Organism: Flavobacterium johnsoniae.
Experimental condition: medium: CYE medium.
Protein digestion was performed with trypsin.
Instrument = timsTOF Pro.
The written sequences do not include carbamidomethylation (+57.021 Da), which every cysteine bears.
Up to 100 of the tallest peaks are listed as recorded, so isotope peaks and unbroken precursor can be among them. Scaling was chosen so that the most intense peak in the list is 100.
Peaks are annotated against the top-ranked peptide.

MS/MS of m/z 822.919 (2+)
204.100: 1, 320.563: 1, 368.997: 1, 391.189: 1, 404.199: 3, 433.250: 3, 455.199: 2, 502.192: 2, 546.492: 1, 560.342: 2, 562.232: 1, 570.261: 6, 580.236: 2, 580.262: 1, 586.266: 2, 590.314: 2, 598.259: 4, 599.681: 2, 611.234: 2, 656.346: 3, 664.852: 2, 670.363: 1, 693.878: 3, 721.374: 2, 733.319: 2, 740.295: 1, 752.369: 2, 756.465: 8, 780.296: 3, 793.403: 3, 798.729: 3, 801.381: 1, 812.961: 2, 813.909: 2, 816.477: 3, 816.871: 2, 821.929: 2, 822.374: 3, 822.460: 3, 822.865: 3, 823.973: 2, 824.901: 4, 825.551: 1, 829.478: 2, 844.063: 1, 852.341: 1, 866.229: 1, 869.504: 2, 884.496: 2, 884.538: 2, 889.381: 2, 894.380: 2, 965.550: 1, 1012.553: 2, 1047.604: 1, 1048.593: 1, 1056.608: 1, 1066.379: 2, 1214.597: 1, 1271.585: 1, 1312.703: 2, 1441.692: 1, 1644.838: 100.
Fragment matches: y5 (560.34), y7 +PV (756.47), y8 +Q (884.54), y9 +Y (1047.60), y11++ +TY (656.35), b5 (598.26), b7 +YQ (889.38), b12 (1441.69), b5-H2O (580.24), a5 (570.26), precursor-H2O++ (813.91), precursor (1644.84)
Best hit: FGETYYQPVKIDGK
Conf.: good, 90%
Molecular formula: C77H113N17O23
Monoisotopic mass: 1643.8195 Da
Matched intensity: 59%
Bonds covered: 6 of 13
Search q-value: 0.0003
Protein's organism: Flavobacterium johnsoniae
Order not fixed by the main ion series: F1-E3, T4-Y5, P8-V9, K10-D12, G13-K14